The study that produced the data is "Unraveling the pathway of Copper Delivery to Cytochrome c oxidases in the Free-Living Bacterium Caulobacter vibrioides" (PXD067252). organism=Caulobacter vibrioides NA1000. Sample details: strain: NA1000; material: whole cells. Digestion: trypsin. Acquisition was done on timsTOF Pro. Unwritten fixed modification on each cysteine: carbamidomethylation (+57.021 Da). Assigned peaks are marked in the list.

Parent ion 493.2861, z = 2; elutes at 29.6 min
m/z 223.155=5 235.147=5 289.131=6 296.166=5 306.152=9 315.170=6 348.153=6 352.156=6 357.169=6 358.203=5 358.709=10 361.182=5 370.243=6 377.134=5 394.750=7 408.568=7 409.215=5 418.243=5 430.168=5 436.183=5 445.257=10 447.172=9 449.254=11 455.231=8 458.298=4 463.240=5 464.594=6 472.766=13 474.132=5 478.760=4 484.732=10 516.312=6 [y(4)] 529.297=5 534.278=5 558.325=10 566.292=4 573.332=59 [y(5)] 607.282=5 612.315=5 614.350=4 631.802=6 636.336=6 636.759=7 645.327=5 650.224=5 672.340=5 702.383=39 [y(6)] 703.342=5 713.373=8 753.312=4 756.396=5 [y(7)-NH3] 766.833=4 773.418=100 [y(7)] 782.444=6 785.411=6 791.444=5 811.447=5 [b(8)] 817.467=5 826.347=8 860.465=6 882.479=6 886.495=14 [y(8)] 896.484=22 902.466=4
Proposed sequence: VLAEGVELR, almost certain
Modified residues: none
Formula: C43H76N12O14
Mass error: -2.8 ppm
Intensity explained: 38%
Bond coverage: 6 of 8
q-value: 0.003
Protein's organism: Caulobacter vibrioides
Order not fixed by the main ion series: V6-L8